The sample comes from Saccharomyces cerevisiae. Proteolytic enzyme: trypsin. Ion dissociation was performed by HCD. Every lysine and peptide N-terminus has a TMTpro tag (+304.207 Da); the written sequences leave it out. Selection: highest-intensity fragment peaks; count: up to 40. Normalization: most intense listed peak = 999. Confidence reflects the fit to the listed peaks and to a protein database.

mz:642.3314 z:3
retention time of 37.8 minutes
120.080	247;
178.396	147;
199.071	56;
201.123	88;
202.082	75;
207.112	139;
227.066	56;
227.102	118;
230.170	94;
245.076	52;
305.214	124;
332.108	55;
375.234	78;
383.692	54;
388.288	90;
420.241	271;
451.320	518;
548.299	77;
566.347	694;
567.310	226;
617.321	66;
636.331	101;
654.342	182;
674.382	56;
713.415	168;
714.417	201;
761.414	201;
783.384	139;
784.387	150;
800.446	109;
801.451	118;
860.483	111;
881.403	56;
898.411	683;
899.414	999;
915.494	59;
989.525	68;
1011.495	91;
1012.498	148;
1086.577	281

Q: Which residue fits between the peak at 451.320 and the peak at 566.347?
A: The interval measures 115.027 and matches aspartate (D), residue mass 115.027.

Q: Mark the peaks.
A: Imm-F 120.080, NS internal 202.082, ED-H2O internal 227.066, ED internal 245.076, whole tag 305.214, SED internal 332.108, b1 420.241, y1 451.320, y2 566.347, b2 567.310, y8^2 636.331, b3 654.342, y3 713.415, b4 783.384, y4 800.446, b5 898.411, b6 1011.495

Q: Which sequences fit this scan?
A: DFSEDLNSFDK
ID confidence: high, 99%

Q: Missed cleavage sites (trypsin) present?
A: Missed cleavages: none.

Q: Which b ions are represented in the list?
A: b1, b2, b3, b4, b5 and b6.